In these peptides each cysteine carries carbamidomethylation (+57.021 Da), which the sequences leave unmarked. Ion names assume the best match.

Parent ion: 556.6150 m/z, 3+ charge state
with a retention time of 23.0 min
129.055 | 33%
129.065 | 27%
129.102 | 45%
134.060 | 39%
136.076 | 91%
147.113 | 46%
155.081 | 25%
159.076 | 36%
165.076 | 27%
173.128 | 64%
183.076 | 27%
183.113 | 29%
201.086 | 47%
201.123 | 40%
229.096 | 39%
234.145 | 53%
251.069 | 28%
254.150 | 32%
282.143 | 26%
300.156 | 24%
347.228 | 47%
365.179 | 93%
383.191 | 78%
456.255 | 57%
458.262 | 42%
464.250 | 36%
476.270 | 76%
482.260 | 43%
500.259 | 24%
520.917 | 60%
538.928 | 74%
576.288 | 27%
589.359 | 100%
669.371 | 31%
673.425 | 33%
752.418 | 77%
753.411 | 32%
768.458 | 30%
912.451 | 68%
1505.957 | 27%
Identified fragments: 147.113 [y1+] | 234.145 [y2+] | 347.228 [y3+] | 476.270 [y4+] | 589.359 [y5+] | 752.418 [y6+] | 912.451 [y7+] | 201.086 [b2+] | 300.156 [b3+] | 129.102 [y1-H2O+] | 458.262 [y4-H2O+] | 183.076 [b2-H2O+] | 282.143 [b3-H2O+] | 383.191 [b4-H2O+] | 482.260 [b5-H2O+] | 173.128 [internal-VT-CO] | 183.113 [internal-VT-H2O] | 201.123 [internal-VT] | 136.076 [Imm-Y]
Ranking: {"EAVTVQQCYIELSK": 0.99}
Mods: only the fixed ones; Elemental formula: C72H118N18O25S; Intensity explained: 56%; Backbone bonds with an ion: 9 of 13; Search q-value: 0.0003; Protein: UDP-arabinopyranose mutase 2 (RGP2, Q9LFW1); Location: 308-321; Precursor neutral mass: 1666.823 Da

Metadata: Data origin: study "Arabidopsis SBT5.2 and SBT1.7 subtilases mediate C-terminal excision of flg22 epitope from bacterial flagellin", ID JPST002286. Recorded for this sample: organism: Arabidopsis thaliana; strain: Columbia; material: native 2D gel piece of submerged culture medium; genotype: wild type; medium: B5 liquid medium with 1% sucrose; extract: in-gel Lys-C/trypsin digest. Digestion was done with trypsin. Fragmentation was carried out by HCD, with Q Exactive as the instrument.